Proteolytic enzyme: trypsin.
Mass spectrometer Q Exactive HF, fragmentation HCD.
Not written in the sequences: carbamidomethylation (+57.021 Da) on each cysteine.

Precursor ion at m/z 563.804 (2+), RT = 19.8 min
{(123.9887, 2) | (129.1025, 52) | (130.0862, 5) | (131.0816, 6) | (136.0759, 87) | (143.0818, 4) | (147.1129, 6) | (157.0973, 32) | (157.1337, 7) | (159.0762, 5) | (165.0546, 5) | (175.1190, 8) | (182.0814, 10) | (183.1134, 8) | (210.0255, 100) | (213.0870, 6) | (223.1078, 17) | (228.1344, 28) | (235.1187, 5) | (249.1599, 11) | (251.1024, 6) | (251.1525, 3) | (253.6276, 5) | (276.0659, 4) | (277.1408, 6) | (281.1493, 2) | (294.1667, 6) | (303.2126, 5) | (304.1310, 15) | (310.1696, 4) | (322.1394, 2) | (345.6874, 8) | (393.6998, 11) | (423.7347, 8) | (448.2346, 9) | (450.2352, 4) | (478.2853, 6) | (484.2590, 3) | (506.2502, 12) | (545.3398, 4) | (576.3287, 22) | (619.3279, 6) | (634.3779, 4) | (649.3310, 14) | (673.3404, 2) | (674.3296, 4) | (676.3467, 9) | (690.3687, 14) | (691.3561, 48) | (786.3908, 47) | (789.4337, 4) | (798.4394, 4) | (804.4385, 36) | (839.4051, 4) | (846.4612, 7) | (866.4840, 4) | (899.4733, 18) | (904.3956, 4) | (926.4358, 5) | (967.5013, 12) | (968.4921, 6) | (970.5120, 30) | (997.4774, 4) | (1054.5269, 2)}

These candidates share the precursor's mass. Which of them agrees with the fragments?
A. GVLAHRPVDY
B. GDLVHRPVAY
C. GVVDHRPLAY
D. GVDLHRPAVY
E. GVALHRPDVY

E

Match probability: 0.99
Peak identities: 129.10 = a2, 136.08 = Imm-Y, 157.10 = b2, 182.08 = y1, 213.09 = internal PD, 228.13 = b3, 251.15 = internal LH, 281.15 = y2, 294.17 = internal HR, 393.70 = y6++, 423.73 = b8++, 450.24 = y7++, 478.29 = internal ALHR, 506.25 = internal HRPD, 634.38 = b6, 649.33 = y5, 786.39 = y6, 846.46 = b8, 899.47 = y7, 970.51 = y8